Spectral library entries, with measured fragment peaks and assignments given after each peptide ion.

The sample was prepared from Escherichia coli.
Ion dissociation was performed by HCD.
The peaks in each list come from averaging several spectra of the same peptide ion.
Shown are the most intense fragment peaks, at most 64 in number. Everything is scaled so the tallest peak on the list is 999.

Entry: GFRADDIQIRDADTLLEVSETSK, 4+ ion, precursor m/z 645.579
	(183.11 106)
	(183.15 74)
	(185.16 102)
	(189.09 43) = int(TS)
	(199.07 61)
	(199.18 66)
	(200.14 77)
	(201.12 124)
	(210.03 46)
	(215.14 219) = int(TL)
	(218.15 343)
	(232.11 165)
	(234.14 179) = y2
	(235.11 57)
	(243.13 240) = int(LE)
	(260.11 118)
	(277.66 100)
	(283.14 298)
	(291.66 128)
	(298.14 65)
	(300.12 53)
	(308.20 70)
	(334.20 146)
	(335.19 347) = y3
	(383.74 97)
	(407.27 121)
	(418.21 108)
	(436.29 109)
	(446.22 70) = y4-H2O
	(464.24 134) = y4
	(485.25 112)
	(533.26 78) = y5-H2O
	(535.36 123)
	(547.26 168) = b5
	(551.27 673) = y5
	(632.32 77) = y6-H2O
	(650.34 694) = y6
	(662.29 316) = b6
	(695.39 390)
	(737.36 541) = b13^2+
	(761.37 196) = y7-H2O
	(765.87 150)
	(769.91 129)
	(770.41 136)
	(778.88 326) = b14-H2O^2+
	(779.38 999) = y7
	(787.88 522) = b14^2+
	(794.46 420)
	(808.42 73)
	(822.41 122)
	(827.43 147)
	(830.43 264) = y15-NH3^2+
	(835.42 133) = b15-H2O^2+
	(836.43 160)
	(844.42 555) = b15^2+
	(887.47 76)
	(892.46 322) = y8
	(900.96 145) = b16^2+
	(965.49 142) = b17^2+
	(991.50 96)
	(1321.67 81)
Conf.: confident